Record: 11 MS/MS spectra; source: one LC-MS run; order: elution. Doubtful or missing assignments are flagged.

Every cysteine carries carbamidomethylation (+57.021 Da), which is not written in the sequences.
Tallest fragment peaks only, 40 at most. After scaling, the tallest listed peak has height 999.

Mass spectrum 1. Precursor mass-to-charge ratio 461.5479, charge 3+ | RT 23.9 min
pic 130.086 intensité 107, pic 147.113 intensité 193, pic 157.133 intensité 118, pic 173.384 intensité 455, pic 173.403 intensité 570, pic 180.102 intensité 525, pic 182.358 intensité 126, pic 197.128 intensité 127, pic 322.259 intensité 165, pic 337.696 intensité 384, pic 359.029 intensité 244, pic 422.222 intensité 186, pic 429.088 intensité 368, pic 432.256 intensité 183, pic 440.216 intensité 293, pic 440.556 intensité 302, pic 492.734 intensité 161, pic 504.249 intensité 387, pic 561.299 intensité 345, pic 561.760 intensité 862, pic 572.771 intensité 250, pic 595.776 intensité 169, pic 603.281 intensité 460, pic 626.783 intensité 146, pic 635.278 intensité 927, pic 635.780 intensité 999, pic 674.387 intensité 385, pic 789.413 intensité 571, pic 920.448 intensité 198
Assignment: IM[Oxidation]DSMDLEREK (very strong)
Modified residues: oxidation on M2
Molecular formula: C55H95N15O22S2
Calculated monoisotopic mass: 1381.6218 Da
Backbone bonds with an ion: 9 of 10
Protein: Large ribosomal subunit assembly factor BipA (typA, A0A0D8FY38)
Residues: 42-52
Identified fragments:
pic 130.086 intensité 107 "y1-17", pic 147.113 intensité 193 "y1", pic 157.133 intensité 118 "?", pic 173.384 intensité 455 "?", pic 173.403 intensité 570 "?", pic 180.102 intensité 525 "?", pic 182.358 intensité 126 "?", pic 197.128 intensité 127 "b2-64", pic 322.259 intensité 165 "?", pic 337.696 intensité 384 "y5^2+", pic 359.029 intensité 244 "?", pic 422.222 intensité 186 "?", pic 429.088 intensité 368 "?", pic 432.256 intensité 183 "y3", pic 440.216 intensité 293 "parent-64^3+", pic 440.556 intensité 302 "?", pic 492.734 intensité 161 "?", pic 504.249 intensité 387 "y8^2+", pic 561.299 intensité 345 "y4", pic 561.760 intensité 862 "y9^2+", pic 572.771 intensité 250 "?", pic 595.776 intensité 169 "?", pic 603.281 intensité 460 "y10-64^2+", pic 626.783 intensité 146 "?", pic 635.278 intensité 927 "y10^2+", pic 635.780 intensité 999 "y10^2+ isotope", pic 674.387 intensité 385 "y5", pic 789.413 intensité 571 "y6", pic 920.448 intensité 198 "y7"

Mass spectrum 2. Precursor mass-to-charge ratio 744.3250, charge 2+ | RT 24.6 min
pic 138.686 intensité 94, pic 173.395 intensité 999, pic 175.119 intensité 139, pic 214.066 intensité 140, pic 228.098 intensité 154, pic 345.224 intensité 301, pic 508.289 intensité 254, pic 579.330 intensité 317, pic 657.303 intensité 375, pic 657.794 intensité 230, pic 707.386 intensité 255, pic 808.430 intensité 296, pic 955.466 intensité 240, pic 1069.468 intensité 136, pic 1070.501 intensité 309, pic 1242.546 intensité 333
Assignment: SSAGDDM[Oxidation]TQAYGLR (very strong)
Modified residues: oxidation on M7
Molecular formula: C59H94N18O25S
Calculated monoisotopic mass: 1486.6358 Da
Backbone bonds with an ion: 10 of 13
Protein: Double zinc ribbon (FEAC_27580, A0A0D8FQG7)
Residues: 42-55
Identified fragments:
pic 138.686 intensité 94 "?", pic 173.395 intensité 999 "?", pic 175.119 intensité 139 "y1", pic 214.066 intensité 140 "?", pic 228.098 intensité 154 "b3-18", pic 345.224 intensité 301 "y3", pic 508.289 intensité 254 "y4", pic 579.330 intensité 317 "y5", pic 657.303 intensité 375 "y12^2+", pic 657.794 intensité 230 "?", pic 707.386 intensité 255 "y6", pic 808.430 intensité 296 "y7", pic 955.466 intensité 240 "y8", pic 1069.468 intensité 136 "?", pic 1070.501 intensité 309 "y9", pic 1242.546 intensité 333 "y11"

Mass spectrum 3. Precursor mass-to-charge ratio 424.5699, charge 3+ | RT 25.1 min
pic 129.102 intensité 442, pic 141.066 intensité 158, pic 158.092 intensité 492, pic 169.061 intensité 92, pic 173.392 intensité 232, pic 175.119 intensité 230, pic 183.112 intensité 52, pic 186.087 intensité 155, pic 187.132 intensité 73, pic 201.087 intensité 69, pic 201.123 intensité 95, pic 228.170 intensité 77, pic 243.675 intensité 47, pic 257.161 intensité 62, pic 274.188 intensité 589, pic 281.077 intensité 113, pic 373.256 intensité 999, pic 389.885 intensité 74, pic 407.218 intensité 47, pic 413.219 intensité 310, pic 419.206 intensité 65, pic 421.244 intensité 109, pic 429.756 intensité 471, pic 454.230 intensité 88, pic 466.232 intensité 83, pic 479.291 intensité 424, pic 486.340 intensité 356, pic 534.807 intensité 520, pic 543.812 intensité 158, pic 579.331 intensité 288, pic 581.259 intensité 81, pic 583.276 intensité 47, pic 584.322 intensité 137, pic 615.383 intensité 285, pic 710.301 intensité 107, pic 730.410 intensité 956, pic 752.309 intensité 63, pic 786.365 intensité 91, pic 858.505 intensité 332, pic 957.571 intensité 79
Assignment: NAEVKDELVVR (very strong)
Modified residues: none
Molecular formula: C54H94N16O19
Calculated monoisotopic mass: 1270.6881 Da
Backbone bonds with an ion: 10 of 10
Protein: Chromosome partition protein Smc (smc1, A0A0D8FW87)
Residues: 416-426
Identified fragments:
pic 129.102 intensité 442 "?", pic 141.066 intensité 158 "?", pic 158.092 intensité 492 "a2", pic 169.061 intensité 92 "b2-17", pic 173.392 intensité 232 "?", pic 175.119 intensité 230 "y1", pic 183.112 intensité 52 "?", pic 186.087 intensité 155 "b2", pic 187.132 intensité 73 "y3^2+", pic 201.087 intensité 69 "int. AE", pic 201.123 intensité 95 "?", pic 228.170 intensité 77 "int. VK", pic 243.675 intensité 47 "y4^2+", pic 257.161 intensité 62 "y2-17", pic 274.188 intensité 589 "y2", pic 281.077 intensité 113 "?", pic 373.256 intensité 999 "y3", pic 389.885 intensité 74 "?", pic 407.218 intensité 47 "?", pic 413.219 intensité 310 "?", pic 419.206 intensité 65 "?", pic 421.244 intensité 109 "y7-17^2+", pic 429.756 intensité 471 "y7^2+", pic 454.230 intensité 88 "?", pic 466.232 intensité 83 "?", pic 479.291 intensité 424 "y8^2+", pic 486.340 intensité 356 "y4", pic 534.807 intensité 520 "y9-18^2+", pic 543.812 intensité 158 "y9^2+", pic 579.331 intensité 288 "y10^2+", pic 581.259 intensité 81 "?", pic 583.276 intensité 47 "?", pic 584.322 intensité 137 "?", pic 615.383 intensité 285 "y5", pic 710.301 intensité 107 "?", pic 730.410 intensité 956 "y6", pic 752.309 intensité 63 "?", pic 786.365 intensité 91 "b7", pic 858.505 intensité 332 "y7", pic 957.571 intensité 79 "y8"

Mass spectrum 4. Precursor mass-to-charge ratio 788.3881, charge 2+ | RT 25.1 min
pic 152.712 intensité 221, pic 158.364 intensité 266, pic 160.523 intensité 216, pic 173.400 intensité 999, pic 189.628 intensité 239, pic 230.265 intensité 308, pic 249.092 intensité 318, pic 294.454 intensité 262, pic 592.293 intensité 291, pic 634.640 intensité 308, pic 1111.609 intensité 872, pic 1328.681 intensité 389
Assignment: TM[Oxidation]TDPAQQEQIIGK (weak)
Identified fragments:
pic 152.712 intensité 221 "?", pic 158.364 intensité 266 "?", pic 160.523 intensité 216 "?", pic 173.400 intensité 999 "?", pic 189.628 intensité 239 "?", pic 230.265 intensité 308 "?", pic 249.092 intensité 318 "b2", pic 294.454 intensité 262 "?", pic 592.293 intensité 291 "?", pic 634.640 intensité 308 "?", pic 1111.609 intensité 872 "y10", pic 1328.681 intensité 389 "?"

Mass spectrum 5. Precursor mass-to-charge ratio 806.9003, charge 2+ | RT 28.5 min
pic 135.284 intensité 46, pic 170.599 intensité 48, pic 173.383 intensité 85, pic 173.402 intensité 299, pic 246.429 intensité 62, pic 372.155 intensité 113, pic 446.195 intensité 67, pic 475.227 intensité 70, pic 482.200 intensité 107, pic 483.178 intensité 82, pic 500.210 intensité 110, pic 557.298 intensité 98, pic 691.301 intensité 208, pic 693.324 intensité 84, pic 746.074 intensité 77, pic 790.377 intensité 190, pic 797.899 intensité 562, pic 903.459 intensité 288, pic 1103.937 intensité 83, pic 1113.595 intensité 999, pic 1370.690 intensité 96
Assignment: QNEQPILVTDAGGDR (very strong)
Modified residues: none
Molecular formula: C66H109N21O26
Calculated monoisotopic mass: 1611.7853 Da
Backbone bonds with an ion: 7 of 14
Protein: Uncharacterized protein (FEAC_27280, A0A0D8FRD7)
Residues: 156-170
Identified fragments:
pic 135.284 intensité 46 "?", pic 170.599 intensité 48 "?", pic 173.383 intensité 85 "?", pic 173.402 intensité 299 "?", pic 246.429 intensité 62 "?", pic 372.155 intensité 113 "b3", pic 446.195 intensité 67 "?", pic 475.227 intensité 70 "y5", pic 482.200 intensité 107 "b4-18", pic 483.178 intensité 82 "b4-17", pic 500.210 intensité 110 "b4", pic 557.298 intensité 98 "y11^2+", pic 691.301 intensité 208 "y7", pic 693.324 intensité 84 "b6-17", pic 746.074 intensité 77 "?", pic 790.377 intensité 190 "y8", pic 797.899 intensité 562 "parent-18^2+", pic 903.459 intensité 288 "y9", pic 1103.937 intensité 83 "?", pic 1113.595 intensité 999 "y11", pic 1370.690 intensité 96 "y13"

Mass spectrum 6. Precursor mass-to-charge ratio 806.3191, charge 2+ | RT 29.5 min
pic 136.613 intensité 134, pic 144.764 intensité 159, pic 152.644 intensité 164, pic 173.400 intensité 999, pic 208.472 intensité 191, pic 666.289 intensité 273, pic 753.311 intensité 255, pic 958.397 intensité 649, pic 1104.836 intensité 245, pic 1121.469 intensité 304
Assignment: LDM[Oxidation]DYYESEMSGR (strong)
Modified residues: oxidation on M3
Molecular formula: C66H98N16O27S2
Calculated monoisotopic mass: 1610.6229 Da
Backbone bonds with an ion: 3 of 12
Protein: Putative multidrug export ATP-binding/permease protein (FEAC_01620, A0A0D8FY70)
Residues: 711-723
Identified fragments:
pic 136.613 intensité 134 "?", pic 144.764 intensité 159 "?", pic 152.644 intensité 164 "?", pic 173.400 intensité 999 "?", pic 208.472 intensité 191 "?", pic 666.289 intensité 273 "y6", pic 753.311 intensité 255 "b6-64", pic 958.397 intensité 649 "y8", pic 1104.836 intensité 245 "?", pic 1121.469 intensité 304 "y9"

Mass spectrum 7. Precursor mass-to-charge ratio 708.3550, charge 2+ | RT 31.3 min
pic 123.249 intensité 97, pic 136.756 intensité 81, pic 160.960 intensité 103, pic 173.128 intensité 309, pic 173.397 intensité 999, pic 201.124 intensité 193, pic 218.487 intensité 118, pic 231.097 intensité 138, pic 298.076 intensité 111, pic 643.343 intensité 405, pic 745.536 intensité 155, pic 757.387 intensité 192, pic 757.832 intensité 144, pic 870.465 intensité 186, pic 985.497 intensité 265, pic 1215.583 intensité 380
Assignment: SITEDLNPEIER (strong)
Modified residues: none
Molecular formula: C59H98N16O24
Calculated monoisotopic mass: 1414.6940 Da
Backbone bonds with an ion: 5 of 11
Protein: Oligopeptide transport system permease protein OppC (oppC2, A0A0D8FYW6)
Residues: 2-13
Identified fragments:
pic 123.249 intensité 97 "?", pic 136.756 intensité 81 "?", pic 160.960 intensité 103 "?", pic 173.128 intensité 309 "a2", pic 173.397 intensité 999 "?", pic 201.124 intensité 193 "b2", pic 218.487 intensité 118 "?", pic 231.097 intensité 138 "int. TE", pic 298.076 intensité 111 "?", pic 643.343 intensité 405 "y5", pic 745.536 intensité 155 "?", pic 757.387 intensité 192 "y6", pic 757.832 intensité 144 "?", pic 870.465 intensité 186 "y7", pic 985.497 intensité 265 "y8", pic 1215.583 intensité 380 "y10"

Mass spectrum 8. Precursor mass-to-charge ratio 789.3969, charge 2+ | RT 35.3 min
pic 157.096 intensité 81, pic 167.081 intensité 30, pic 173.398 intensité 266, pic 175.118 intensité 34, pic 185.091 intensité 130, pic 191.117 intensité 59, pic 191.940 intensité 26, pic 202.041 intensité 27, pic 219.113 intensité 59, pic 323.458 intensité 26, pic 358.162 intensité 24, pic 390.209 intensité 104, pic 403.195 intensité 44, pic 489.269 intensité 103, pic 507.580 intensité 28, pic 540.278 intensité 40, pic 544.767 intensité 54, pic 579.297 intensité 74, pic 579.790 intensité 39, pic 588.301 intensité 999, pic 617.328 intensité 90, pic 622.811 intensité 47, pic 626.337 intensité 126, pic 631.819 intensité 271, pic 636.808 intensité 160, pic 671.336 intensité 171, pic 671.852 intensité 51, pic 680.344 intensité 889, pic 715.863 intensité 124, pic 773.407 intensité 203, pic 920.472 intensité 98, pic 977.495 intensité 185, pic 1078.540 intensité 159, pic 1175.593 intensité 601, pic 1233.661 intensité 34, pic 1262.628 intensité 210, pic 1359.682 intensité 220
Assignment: FAPSPTGFFHVGSAR (very strong)
Modified residues: none
Molecular formula: C74H104N20O19
Calculated monoisotopic mass: 1576.7787 Da
Backbone bonds with an ion: 11 of 14
Protein: Glutamate--tRNA ligase (gltX, A0A0D8FW12)
Residues: 11-25
Identified fragments:
pic 157.096 intensité 81 "int. VG", pic 167.081 intensité 30 "int. PS-18", pic 173.398 intensité 266 "?", pic 175.118 intensité 34 "y1", pic 185.091 intensité 130 "int. PS", pic 191.117 intensité 59 "a2", pic 191.940 intensité 26 "?", pic 202.041 intensité 27 "?", pic 219.113 intensité 59 "b2", pic 323.458 intensité 26 "?", pic 358.162 intensité 24 "?", pic 390.209 intensité 104 "y4", pic 403.195 intensité 44 "b4", pic 489.269 intensité 103 "?", pic 507.580 intensité 28 "?", pic 540.278 intensité 40 "?", pic 544.767 intensité 54 "?", pic 579.297 intensité 74 "y11-18^2+", pic 579.790 intensité 39 "y11-17^2+", pic 588.301 intensité 999 "y11^2+", pic 617.328 intensité 90 "?", pic 622.811 intensité 47 "y12-18^2+", pic 626.337 intensité 126 "y6", pic 631.819 intensité 271 "y12^2+", pic 636.808 intensité 160 "?", pic 671.336 intensité 171 "y13-18^2+", pic 671.852 intensité 51 "?", pic 680.344 intensité 889 "y13^2+", pic 715.863 intensité 124 "y14^2+", pic 773.407 intensité 203 "y7", pic 920.472 intensité 98 "y8", pic 977.495 intensité 185 "y9", pic 1078.540 intensité 159 "y10", pic 1175.593 intensité 601 "y11", pic 1233.661 intensité 34 "?", pic 1262.628 intensité 210 "y12", pic 1359.682 intensité 220 "y13"

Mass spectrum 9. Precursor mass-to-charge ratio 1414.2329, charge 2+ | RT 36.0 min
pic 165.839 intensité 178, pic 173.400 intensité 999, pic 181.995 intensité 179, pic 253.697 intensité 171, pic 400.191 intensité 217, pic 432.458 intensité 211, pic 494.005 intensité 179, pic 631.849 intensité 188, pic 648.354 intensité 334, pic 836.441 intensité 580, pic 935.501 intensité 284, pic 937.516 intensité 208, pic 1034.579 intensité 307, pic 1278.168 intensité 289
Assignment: ATTPTGINVTSNTSAYTIVVSTPTTTTK (weak)
Identified fragments:
pic 165.839 intensité 178 "?", pic 173.400 intensité 999 "?", pic 181.995 intensité 179 "?", pic 253.697 intensité 171 "?", pic 400.191 intensité 217 "?", pic 432.458 intensité 211 "?", pic 494.005 intensité 179 "?", pic 631.849 intensité 188 "?", pic 648.354 intensité 334 "y6", pic 836.441 intensité 580 "y8", pic 935.501 intensité 284 "y9", pic 937.516 intensité 208 "?", pic 1034.579 intensité 307 "y10", pic 1278.168 intensité 289 "?"

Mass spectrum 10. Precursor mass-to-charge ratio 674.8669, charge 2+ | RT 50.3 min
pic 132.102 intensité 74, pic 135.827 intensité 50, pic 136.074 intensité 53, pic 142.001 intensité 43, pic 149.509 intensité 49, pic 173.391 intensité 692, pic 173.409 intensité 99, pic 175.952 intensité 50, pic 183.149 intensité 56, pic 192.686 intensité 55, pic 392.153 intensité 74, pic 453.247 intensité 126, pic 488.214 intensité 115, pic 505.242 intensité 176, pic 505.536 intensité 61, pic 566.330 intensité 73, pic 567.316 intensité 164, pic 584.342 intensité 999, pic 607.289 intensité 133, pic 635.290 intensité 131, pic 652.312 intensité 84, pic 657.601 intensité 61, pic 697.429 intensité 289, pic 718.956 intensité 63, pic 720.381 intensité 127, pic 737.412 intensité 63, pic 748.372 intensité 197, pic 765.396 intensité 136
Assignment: GYGNIFLPIGGQL (strong)
Modified residues: none
Molecular formula: C64H97N15O17
Calculated monoisotopic mass: 1347.7187 Da
Backbone bonds with an ion: 4 of 12
Protein: Short chain dehydrogenase (FEAC_14400, A0A0D8FU45)
Residues: 762-774
Identified fragments:
pic 132.102 intensité 74 "y1", pic 135.827 intensité 50 "?", pic 136.074 intensité 53 "imm(Y)", pic 142.001 intensité 43 "?", pic 149.509 intensité 49 "?", pic 173.391 intensité 692 "?", pic 173.409 intensité 99 "?", pic 175.952 intensité 50 "?", pic 183.149 intensité 56 "?", pic 192.686 intensité 55 "?", pic 392.153 intensité 74 "?", pic 453.247 intensité 126 "int. PIGGQ", pic 488.214 intensité 115 "b5-17", pic 505.242 intensité 176 "b5", pic 505.536 intensité 61 "?", pic 566.330 intensité 73 "?", pic 567.316 intensité 164 "y6-17", pic 584.342 intensité 999 "y6", pic 607.289 intensité 133 "?", pic 635.290 intensité 131 "b6-17", pic 652.312 intensité 84 "b6", pic 657.601 intensité 61 "?", pic 697.429 intensité 289 "y7", pic 718.956 intensité 63 "?", pic 720.381 intensité 127 "?", pic 737.412 intensité 63 "?", pic 748.372 intensité 197 "b7-17", pic 765.396 intensité 136 "b7"

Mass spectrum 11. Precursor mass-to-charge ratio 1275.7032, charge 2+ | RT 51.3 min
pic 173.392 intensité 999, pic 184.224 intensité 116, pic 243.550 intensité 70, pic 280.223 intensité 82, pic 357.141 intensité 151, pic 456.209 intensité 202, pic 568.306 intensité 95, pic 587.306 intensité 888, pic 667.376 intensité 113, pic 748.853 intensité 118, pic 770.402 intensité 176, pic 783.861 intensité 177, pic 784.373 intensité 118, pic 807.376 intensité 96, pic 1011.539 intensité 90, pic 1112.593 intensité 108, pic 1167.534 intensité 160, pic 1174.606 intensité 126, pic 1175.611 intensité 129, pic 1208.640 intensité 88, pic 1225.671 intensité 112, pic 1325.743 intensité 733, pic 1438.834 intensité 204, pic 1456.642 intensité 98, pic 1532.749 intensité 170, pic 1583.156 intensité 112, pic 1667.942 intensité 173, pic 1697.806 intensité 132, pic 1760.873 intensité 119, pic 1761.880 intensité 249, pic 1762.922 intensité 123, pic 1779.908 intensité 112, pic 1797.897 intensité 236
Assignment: LAELDDLITQLPEPTVSLIQSVR (weak)
Identified fragments:
pic 173.392 intensité 999 "?", pic 184.224 intensité 116 "?", pic 243.550 intensité 70 "?", pic 280.223 intensité 82 "?", pic 357.141 intensité 151 "?", pic 456.209 intensité 202 "?", pic 568.306 intensité 95 "?", pic 587.306 intensité 888 "?", pic 667.376 intensité 113 "?", pic 748.853 intensité 118 "?", pic 770.402 intensité 176 "b7", pic 783.861 intensité 177 "?", pic 784.373 intensité 118 "?", pic 807.376 intensité 96 "?", pic 1011.539 intensité 90 "?", pic 1112.593 intensité 108 "b10", pic 1167.534 intensité 160 "?", pic 1174.606 intensité 126 "?", pic 1175.611 intensité 129 "?", pic 1208.640 intensité 88 "b11-17", pic 1225.671 intensité 112 "b11", pic 1325.743 intensité 733 "y12", pic 1438.834 intensité 204 "y13", pic 1456.642 intensité 98 "?", pic 1532.749 intensité 170 "?", pic 1583.156 intensité 112 "?", pic 1667.942 intensité 173 "y15", pic 1697.806 intensité 132 "?", pic 1760.873 intensité 119 "?", pic 1761.880 intensité 249 "?", pic 1762.922 intensité 123 "?", pic 1779.908 intensité 112 "?", pic 1797.897 intensité 236 "?"

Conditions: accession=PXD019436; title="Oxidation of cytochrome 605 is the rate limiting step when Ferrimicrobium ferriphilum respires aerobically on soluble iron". The sample is from Ferrimicrobium acidiphilum DSM 19497. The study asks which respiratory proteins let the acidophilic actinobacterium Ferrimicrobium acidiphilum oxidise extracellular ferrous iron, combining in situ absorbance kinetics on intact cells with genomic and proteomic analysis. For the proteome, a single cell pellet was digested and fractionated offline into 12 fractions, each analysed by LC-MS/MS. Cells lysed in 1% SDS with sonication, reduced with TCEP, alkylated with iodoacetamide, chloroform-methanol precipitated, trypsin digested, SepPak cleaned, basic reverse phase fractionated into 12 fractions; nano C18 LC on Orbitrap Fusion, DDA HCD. Sample conditions: run type: fraction series; strain: DSM 19497; material: cells; fraction: basic reverse phase fraction 03. Digestion of the proteins employed trypsin. Spectra from Orbitrap Fusion, fragmentation method HCD.